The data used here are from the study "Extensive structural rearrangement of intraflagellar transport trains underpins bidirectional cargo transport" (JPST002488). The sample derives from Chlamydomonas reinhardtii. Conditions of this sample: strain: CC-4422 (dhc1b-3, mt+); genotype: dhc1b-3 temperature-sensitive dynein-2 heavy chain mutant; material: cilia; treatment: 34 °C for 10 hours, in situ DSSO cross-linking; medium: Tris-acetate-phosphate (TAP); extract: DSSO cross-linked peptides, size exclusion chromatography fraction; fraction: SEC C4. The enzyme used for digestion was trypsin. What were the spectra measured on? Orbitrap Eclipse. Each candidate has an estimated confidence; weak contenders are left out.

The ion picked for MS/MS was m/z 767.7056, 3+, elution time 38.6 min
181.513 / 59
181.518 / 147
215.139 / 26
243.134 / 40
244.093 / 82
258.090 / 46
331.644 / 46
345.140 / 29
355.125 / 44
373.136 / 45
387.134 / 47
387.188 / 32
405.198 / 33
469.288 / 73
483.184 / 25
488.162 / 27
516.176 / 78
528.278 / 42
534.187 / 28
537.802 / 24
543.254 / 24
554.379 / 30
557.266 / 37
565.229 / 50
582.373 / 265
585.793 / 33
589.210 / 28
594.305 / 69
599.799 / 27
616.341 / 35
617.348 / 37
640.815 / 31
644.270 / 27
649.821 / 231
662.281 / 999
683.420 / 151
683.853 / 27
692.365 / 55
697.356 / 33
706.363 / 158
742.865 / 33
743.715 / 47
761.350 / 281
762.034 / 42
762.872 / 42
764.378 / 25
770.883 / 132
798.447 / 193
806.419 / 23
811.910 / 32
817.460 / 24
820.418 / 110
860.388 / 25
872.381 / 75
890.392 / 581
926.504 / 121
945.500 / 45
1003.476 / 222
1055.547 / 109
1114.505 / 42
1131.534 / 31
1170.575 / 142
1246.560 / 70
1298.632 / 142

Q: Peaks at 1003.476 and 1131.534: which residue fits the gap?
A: Between the peaks lies a gap of 128.058, matching glutamine (Q), for which the residue mass is 128.059.

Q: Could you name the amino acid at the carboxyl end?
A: That is lysine (K).

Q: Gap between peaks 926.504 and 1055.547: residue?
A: With a residue mass of 129.043, glutamate (E) matches the gap of 129.043.

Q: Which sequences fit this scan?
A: VRNVLTDQEDQIEVPC(+57.02)EEK, 99%

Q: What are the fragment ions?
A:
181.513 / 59 ?
181.518 / 147 ?
215.139 / 26 int. LT
243.134 / 40 int. IE
244.093 / 82 int. DQ
258.090 / 46 int. PC(+57.02)
331.644 / 46 y(5)^2
345.140 / 29 int. TDQ
355.125 / 44 int. DQE-H2O
373.136 / 45 int. DQE
387.134 / 47 int. PC(+57.02)E
387.188 / 32 y(3)-H2O
405.198 / 33 y(3)
469.288 / 73 b(4)
483.184 / 25 ?
488.162 / 27 int. DQED
516.176 / 78 int. PC(+57.02)EE
528.278 / 42 b(9)^2
534.187 / 28 ?
537.802 / 24 ?
543.254 / 24 ?
554.379 / 30 a(5)
557.266 / 37 y(9)-H2O^2
565.229 / 50 y(4)
582.373 / 265 b(5)
585.793 / 33 b(10)^2
589.210 / 28 ?
594.305 / 69 ?
599.799 / 27 ?
616.341 / 35 ?
617.348 / 37 ?
640.815 / 31 b(11)-H2O^2
644.270 / 27 y(5)-H2O
649.821 / 231 b(11)^2
662.281 / 999 y(5)
683.420 / 151 b(6)
683.853 / 27 ?
692.365 / 55 ?
697.356 / 33 b(12)-H2O^2
706.363 / 158 b(12)^2
742.865 / 33 ?
743.715 / 47 ?
761.350 / 281 y(6)
762.034 / 42 precursor-NH3^3
762.872 / 42 ?
764.378 / 25 ?
770.883 / 132 b(13)^2
798.447 / 193 b(7)
806.419 / 23 ?
811.910 / 32 b(14)-NH3^2
817.460 / 24 ?
820.418 / 110 b(14)^2
860.388 / 25 ?
872.381 / 75 y(7)-H2O
890.392 / 581 y(7)
926.504 / 121 b(8)
945.500 / 45 ?
1003.476 / 222 y(8)
1055.547 / 109 b(9)
1114.505 / 42 y(9)-NH3
1131.534 / 31 y(9)
1170.575 / 142 b(10)
1246.560 / 70 y(10)
1298.632 / 142 b(11)

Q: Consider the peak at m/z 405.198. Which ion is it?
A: You are looking at y(3) at m/z 405.198, which corresponds to the last 3 residues (EEK), charge 1+.